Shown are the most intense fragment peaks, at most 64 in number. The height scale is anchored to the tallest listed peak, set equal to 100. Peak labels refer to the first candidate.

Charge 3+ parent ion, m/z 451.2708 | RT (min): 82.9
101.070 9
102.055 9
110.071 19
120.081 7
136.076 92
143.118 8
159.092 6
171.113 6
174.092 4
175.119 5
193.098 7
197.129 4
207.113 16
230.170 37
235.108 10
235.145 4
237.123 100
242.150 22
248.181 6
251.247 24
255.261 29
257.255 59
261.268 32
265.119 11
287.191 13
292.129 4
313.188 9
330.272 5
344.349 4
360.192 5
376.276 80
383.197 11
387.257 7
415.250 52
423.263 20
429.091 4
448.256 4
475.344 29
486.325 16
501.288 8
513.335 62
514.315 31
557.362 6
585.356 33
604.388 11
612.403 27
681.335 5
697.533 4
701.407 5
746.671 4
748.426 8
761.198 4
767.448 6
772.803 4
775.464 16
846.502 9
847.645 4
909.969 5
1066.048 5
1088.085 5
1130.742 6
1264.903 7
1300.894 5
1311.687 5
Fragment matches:
ion	m/z
y1	376.276
y2	475.344
y3	604.388
y4	767.448
y6 3+	313.188
b1	287.191
b2	415.250
b3	514.315
b4	585.356
b5	748.426
a2	387.257
a3	486.325
a4	557.362
imm Q	101.070
imm E	102.055
imm Y	136.076
cleaved tag	230.170
Plausible peptides:
1. (tmt)-GQVAYEVK(tmt)	0.99
Bonds covered: 7 of 7 | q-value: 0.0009 | Protein: Heterogeneous nuclear ribonucleoprotein U-like protein 1 (MGAL_10B089237, A0A8B6GMB0) | Location: 279-286 | Organism: Mytilus galloprovincialis | Order not fixed by the main ion series: none

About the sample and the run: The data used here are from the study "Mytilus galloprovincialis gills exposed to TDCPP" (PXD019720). Origin (species): Mytilus galloprovincialis. Experimental condition: run type: fraction series; material: gills; mixed conditions: control, solvent control (acetone) and TDCPP 10 µg/L at 7 and 28 days; extract: high pH reversed-phase peptide fraction; fraction: fraction 4. Proteolysis: trypsin. For these measurements the instrument was LTQ Orbitrap Elite.